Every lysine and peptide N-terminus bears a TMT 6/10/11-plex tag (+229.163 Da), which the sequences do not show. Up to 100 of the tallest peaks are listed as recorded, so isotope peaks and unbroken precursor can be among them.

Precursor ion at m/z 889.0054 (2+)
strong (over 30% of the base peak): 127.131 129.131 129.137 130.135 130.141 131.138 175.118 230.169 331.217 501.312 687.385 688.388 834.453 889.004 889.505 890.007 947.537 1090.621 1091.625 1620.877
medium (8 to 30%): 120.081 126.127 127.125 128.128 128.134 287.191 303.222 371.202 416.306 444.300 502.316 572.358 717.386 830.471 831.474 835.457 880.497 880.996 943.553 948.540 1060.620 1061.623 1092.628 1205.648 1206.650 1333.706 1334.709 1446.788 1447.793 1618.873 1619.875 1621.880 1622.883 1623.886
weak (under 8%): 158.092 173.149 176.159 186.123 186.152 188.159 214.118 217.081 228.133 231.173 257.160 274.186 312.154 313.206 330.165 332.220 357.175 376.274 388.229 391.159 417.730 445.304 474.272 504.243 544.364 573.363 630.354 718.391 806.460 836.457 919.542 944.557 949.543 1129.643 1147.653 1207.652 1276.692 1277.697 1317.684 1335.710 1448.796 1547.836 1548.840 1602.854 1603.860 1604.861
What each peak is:
y1 +R 175.118
y2 +V 274.186
y3 +N 388.229
y4 +L 501.312
y5 +E 630.354
y6 +S 717.386
y7 +L 830.471
y8 +I 943.553
y9 +F 1090.621
y10 +D 1205.648
y11 +Q 1333.706
y12 +L 1446.788
b1 +T 331.217
b2 +L 444.300
b3 +Q 572.358
b4 +D 687.385
b5 +F 834.453
b6 +I 947.537
b7 +L 1060.620
b8 +S 1147.653
b9 +E 1276.692
y1-NH3 158.092
y2-NH3 257.160
y3-NH3 371.202
b8-H2O 1129.643
a1 303.222
a2 416.306
a3 544.364
a5 806.460
a6 919.542
prec-NH3++ 880.497
prec++ 889.004
NV-CO internal 186.123
NV internal 214.118
SE internal 217.081
LN internal 228.133
LSE-H2O internal 312.154
LSE internal 330.165
LQD internal 357.175
QDF internal 391.159
LQDF internal 504.243
immonium F 120.081
whole tag 230.169
tag reporter 126.127
tag reporter 127.125
tag reporter 127.131
tag reporter 128.128
tag reporter 128.134
tag reporter 129.131
tag reporter 129.137
tag reporter 130.135
tag reporter 130.141
tag reporter 131.138
whole tag isotope 231.173
b1 isotope 332.220
b2 isotope 445.304
y4 isotope 502.316
b3 isotope 573.363
b4 isotope 688.388
y6 isotope 718.391
y7 isotope 831.474
b5 isotope 835.457
b5 2nd isotope 836.457
prec-NH3++ isotope 880.996
prec++ isotope 889.505
prec++ 2nd isotope 890.007
y8 isotope 944.557
b6 isotope 948.540
b6 2nd isotope 949.543
b7 isotope 1061.623
y9 isotope 1091.625
y9 2nd isotope 1092.628
y10 isotope 1206.650
y10 2nd isotope 1207.652
b9 isotope 1277.697
y11 isotope 1334.709
y11 2nd isotope 1335.710
y12 isotope 1447.793
y12 2nd isotope 1448.796
Peptide: TLQDFILSELNVR
How sure: confident
Mods: only the fixed ones; Elemental formula: C77[13C]4H134N19[15N]O24; Monoisotopic mass: 1775.9984 Da; Precursor error: -1.2 ppm; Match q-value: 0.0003; Protein: Isoleucine--tRNA ligase, cytoplasmic (IleRS, Q8MSW0); Residues whose order the peaks leave open: none

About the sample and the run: The sample was taken from Drosophila melanogaster. The sample: run type: fraction series; strain: w1118; material: thorax (skeletal muscle), male; mixed conditions: age 1 week and 8 weeks; fraction: 4. Digestion: trypsin. MS/MS on Orbitrap Fusion, fragmentation by HCD.